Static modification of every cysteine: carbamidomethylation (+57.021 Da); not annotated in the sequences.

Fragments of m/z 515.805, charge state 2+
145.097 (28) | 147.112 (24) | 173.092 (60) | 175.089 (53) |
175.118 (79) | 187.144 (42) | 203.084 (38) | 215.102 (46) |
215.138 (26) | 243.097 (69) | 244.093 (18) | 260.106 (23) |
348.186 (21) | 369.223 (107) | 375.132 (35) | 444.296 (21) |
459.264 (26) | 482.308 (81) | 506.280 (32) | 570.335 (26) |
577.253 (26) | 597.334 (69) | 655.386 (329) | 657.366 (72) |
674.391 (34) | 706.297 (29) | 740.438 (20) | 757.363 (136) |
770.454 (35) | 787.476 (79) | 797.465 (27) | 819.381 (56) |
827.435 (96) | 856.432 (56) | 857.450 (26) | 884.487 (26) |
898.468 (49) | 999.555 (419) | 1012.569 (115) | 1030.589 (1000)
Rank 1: RSLVNLGGSK, 90%
PTMs: none | Measured neutral mass: 1029.595 Da | Peptide ends: one end was not made by the enzyme | Residues the ladder does not order: R1-S2, V4-N5
Fragment assignments: {"y1": 147.112, "y4": 348.186, "y7": 674.391, "y8": 787.476, "b5": 570.335, "b7": 740.438, "b8": 797.465, "b9": 884.487, "y7-NH3": 657.366, "y8-NH3": 770.454}

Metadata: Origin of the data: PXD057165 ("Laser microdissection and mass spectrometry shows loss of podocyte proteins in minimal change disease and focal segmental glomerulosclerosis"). The material is from Homo sapiens. The peptides come from proteins digested with trypsin. Spectrometer: Q Exactive.